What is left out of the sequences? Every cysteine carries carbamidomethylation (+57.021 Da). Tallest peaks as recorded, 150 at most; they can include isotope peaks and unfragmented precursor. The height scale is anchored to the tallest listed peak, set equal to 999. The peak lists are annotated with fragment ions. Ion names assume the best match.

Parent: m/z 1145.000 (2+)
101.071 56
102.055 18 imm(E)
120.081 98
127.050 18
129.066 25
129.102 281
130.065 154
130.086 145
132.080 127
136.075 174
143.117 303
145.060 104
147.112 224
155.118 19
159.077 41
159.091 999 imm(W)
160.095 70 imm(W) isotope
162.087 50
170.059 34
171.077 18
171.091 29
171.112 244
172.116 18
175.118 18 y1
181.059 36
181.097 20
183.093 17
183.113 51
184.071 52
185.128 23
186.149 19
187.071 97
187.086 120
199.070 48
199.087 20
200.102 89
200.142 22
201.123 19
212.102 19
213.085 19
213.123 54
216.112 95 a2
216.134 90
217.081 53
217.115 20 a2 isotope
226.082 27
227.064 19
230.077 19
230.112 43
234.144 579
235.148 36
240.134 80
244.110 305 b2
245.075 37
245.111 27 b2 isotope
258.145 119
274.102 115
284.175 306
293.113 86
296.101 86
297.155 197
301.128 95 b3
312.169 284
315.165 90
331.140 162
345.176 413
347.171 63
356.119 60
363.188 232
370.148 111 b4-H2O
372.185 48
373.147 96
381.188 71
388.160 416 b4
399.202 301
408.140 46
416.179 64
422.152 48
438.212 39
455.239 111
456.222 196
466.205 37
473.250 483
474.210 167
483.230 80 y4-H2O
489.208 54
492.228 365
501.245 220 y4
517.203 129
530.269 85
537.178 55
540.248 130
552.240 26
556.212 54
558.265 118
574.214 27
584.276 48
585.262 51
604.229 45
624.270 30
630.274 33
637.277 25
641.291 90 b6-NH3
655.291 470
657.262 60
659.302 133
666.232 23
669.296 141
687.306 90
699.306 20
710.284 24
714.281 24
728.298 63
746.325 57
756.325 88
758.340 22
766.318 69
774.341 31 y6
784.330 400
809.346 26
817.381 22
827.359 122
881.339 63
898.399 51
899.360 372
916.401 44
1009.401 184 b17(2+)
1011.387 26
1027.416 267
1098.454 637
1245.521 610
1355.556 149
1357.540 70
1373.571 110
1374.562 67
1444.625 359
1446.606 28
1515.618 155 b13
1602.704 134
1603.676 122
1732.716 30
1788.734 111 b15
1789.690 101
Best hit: WGGSRNPWECVGECLNDPR
Estimated confidence: 90%
Modified residues: only the fixed ones; Chemical formula: C96H141N31O31S2; Calculated monoisotopic mass: 2287.9851 Da; Share of listed intensity explained: 18%; Bonds covered: 7 of 18; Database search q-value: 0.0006; Neutral mass: 2287.985 Da; Stretches of unproven order: W1-G2, R5-E13, C14-L15, N16-D17

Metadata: The peptides result from digestion with trypsin. The peptides were measured on Q Exactive. Fragments with a clear isotope pattern were recalculated as singly charged ions.